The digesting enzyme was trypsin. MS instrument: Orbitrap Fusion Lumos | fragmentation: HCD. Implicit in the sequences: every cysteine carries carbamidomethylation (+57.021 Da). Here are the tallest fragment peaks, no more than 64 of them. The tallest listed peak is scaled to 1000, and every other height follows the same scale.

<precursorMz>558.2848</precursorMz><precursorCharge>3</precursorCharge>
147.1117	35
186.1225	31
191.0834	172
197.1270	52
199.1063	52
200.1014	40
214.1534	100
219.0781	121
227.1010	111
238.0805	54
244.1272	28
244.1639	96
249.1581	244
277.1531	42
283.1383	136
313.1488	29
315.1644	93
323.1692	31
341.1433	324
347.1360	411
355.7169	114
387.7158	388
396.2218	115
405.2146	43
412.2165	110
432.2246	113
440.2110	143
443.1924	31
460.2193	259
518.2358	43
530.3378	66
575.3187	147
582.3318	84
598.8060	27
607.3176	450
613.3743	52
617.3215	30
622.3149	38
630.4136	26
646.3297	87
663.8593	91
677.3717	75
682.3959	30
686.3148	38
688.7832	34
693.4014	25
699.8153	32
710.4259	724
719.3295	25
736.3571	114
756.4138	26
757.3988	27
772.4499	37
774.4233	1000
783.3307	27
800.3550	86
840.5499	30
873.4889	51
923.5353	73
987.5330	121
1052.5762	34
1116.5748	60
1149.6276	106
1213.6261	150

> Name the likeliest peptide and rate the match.
M(ox)AQIPENVPM(ox)NLRK (99%)

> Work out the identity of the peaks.
y(1) 147.1117
y(4) 530.3378
y(5) 677.3717
y(6) 774.4233
y(6)^2 387.7158
y(7) 873.4889
y(8) 987.5330
y(9) 1116.5748
y(10) 1213.6261
y(10)^2 607.3176
y(11)^2 663.8593
b(2) 219.0781
b(3) 347.1360
b(4) 460.2193
b(6) 686.3148
b(7) 800.3550
y(5)-CH4SO 613.3743
y(6)-CH4SO 710.4259
y(6)-NH3 757.3988
y(6)-CH4SO^2 355.7169
y(8)-CH4SO 923.5353
y(9)-CH4SO 1052.5762
y(10)-CH4SO 1149.6276
y(10)-CH4SO^2 575.3187
y(10)-NH3^2 598.8060
b(3)-CH4SO 283.1383
b(4)-CH4SO 396.2218
b(4)-NH3 443.1924
b(6)-CH4SO 622.3149
b(7)-CH4SO 736.3571
b(7)-NH3 783.3307
a(2) 191.0834
a(4) 432.2246
internal-VP 197.1270
internal-PE-CO 199.1063
internal-AQ 200.1014
internal-PE 227.1010
internal-PEN 341.1433
internal-PENV 440.2110

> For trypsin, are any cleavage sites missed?
1; cleavage was missed after R13.

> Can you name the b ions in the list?
b2, b3, b4, b6 and b7.

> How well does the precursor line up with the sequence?
Error in ppm: -6.6 (calculated m/z 558.2885).

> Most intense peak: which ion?
The signal at m/z 774.4233 corresponds to y(6), namely the last 6 residues (PMNLRK), charge 1+.